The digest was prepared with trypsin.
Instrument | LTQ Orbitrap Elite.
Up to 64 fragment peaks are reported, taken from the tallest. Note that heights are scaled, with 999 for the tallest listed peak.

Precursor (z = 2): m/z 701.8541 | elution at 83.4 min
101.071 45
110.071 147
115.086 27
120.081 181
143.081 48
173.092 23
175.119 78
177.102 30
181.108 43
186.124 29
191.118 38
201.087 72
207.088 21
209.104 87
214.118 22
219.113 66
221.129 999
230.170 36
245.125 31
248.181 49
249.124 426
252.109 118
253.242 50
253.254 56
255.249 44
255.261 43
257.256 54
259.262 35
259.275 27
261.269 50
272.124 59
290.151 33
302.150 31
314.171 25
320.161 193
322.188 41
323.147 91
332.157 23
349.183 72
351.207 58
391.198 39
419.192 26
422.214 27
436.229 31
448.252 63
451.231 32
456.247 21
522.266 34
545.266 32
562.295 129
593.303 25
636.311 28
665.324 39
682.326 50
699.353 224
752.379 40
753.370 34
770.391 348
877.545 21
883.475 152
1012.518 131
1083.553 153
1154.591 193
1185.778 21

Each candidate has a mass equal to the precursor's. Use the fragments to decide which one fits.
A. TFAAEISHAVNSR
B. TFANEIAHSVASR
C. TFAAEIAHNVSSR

It's C: TFAAEIAHNVSSR.

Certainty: probable
Explained peaks:
ion	m/z
a2	221.129
b2	249.124
y7	770.391
y6	699.353
b3	320.161
y11	1154.591
F immonium	120.081
y10	1083.553
y8	883.475
H immonium	110.071
y9	1012.518
y5	562.295
int HN	252.109
int AHN	323.147
int AH	209.104
y1	175.119
y3	349.183
int AE	201.087
int FA	219.113
y4	448.252
int AAE	272.124
y6-NH3	682.326
int AA	143.081
int AH-CO	181.108
int IAH	322.188
y7-H2O	752.379
b4	391.198
int FA-CO	191.118
y7-NH3	753.370
int FAA	290.151
int EIAH	451.231
y5-NH3	545.266
y2-NH3	245.125
int IAHN	436.229
b3-H2O	302.150
int NV-CO	186.124
int AA-CO	115.086
int AHNV	422.214
int FAAE	419.192
int AEI	314.171
int AE-CO	173.092
y3-NH3	332.157
int NV	214.118